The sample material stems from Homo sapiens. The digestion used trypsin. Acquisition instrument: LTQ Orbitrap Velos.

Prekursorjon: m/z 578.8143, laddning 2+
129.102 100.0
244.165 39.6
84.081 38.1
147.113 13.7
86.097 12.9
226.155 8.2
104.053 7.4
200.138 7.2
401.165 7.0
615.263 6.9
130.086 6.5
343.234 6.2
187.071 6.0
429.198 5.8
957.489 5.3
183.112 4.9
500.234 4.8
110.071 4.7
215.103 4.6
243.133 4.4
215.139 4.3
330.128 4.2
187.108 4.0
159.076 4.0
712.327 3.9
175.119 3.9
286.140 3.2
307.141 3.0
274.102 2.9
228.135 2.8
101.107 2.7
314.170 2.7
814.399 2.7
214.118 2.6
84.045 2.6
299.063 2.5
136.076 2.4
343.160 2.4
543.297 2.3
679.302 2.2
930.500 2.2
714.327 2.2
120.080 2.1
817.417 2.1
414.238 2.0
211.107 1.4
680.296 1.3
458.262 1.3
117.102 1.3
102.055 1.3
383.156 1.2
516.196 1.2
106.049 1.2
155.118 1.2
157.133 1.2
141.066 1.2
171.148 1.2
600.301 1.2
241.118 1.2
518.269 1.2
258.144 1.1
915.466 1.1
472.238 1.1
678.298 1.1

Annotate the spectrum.
imm(E-H2O) 84.045; imm(K-NH3) 84.081; imm(K) 101.107; imm(E) 102.055; y1-H2O 129.102; y1-NH3 130.086; y1 147.113; b2-NH3 183.112; b2 200.138; y2-H2O 226.155; y2 244.165; internal GEV 286.140; internal VDV 314.170; internal DVD 330.128; y3 343.234; internal GEVD 401.165; internal VDVD 429.198; y4 458.262; y10²⁺ 543.297; b6 600.301; b8 814.399; y9 957.489

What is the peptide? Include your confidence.
AKGEVDVDVPK
Posterior probability: 99%
Next best: none